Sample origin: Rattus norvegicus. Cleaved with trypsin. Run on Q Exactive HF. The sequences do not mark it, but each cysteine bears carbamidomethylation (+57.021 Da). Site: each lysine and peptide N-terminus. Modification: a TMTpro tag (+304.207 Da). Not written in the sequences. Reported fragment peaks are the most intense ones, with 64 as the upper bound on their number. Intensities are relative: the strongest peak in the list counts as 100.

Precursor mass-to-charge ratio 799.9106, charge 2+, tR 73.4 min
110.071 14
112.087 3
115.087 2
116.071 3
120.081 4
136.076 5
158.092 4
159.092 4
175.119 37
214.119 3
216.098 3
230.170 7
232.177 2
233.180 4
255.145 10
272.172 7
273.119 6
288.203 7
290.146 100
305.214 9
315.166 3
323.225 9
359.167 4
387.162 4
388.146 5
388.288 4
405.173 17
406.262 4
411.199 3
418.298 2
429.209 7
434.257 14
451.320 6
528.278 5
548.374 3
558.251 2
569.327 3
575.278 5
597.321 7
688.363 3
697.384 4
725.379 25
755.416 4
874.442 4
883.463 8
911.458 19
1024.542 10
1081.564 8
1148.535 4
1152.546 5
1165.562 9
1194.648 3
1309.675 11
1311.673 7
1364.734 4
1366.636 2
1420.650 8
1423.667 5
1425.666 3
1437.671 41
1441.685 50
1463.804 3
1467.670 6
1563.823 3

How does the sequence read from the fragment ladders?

Since the precursor at m/z 799.9106 has charge 2+, its neutral mass is 1597.807 Da.

y series, reading in from the C-terminus, initial value water plus a proton (19.018):
y1 175.119: +156.101 = R
y2 290.146: +115.027 = D
y3 405.173: +115.027 = a gap consistent with D
y5 575.278: +170.105 = perhaps A + V, or G + L/I (order unknown)
y6 688.363: +113.085 = L/I
y7 874.442: +186.079 = W
y9 1165.562: +291.120 = perhaps Q + Y (order unknown)
Last y -> MH+ (whole peptide): 433.25 = E with the terminal +304.21

In the b series, reading runs from the N-terminus and begins at a proton (1.007):
b1 434.257: +433.250 = E with the terminal +304.21
b2 597.321: +163.064 = Y
b3 725.379: +128.058 = Q
b4 911.458: +186.079 = W
b5 1024.542: +113.084 = L/I
b6 1081.564: +57.022 = G
b7 1194.648: +113.084 = L/I
b8 1309.675: +115.027 = a gap consistent with D
Mass difference, last b ion to MH+ minus H2O: 271.13 = perhaps D + R (order unknown)

The steps fix EYQWLGL<115.027>DR, where a mass stands for residues that they leave open. Leu and Ile weigh the same, so both are written L.

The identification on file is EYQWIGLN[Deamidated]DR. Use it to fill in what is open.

- N[Deamidated]: calculated 115.027, observed 115.027
Calculated mass 1597.806 Da; observed 1597.807 Da.

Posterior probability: 99%
Annotated peaks:
175.119,y1
290.146,y2
405.173,y3
575.278,y5
688.363,y6
874.442,y7
1165.562,y9
434.257,b1
597.321,b2
725.379,b3
911.458,b4
1024.542,b5
1081.564,b6
1194.648,b7
1309.675,b8
158.092,y1-NH3
273.119,y2-NH3
387.162,y3-H2O
388.146,y3-NH3
558.251,y5-NH3
429.209,y7-NH3++
1148.535,y9-NH3
406.262,a1
569.327,a2
697.384,a3
883.463,a4
112.087,R-NH3 immonium
136.076,Y immonium
159.092,W immonium
305.214,cleaved tag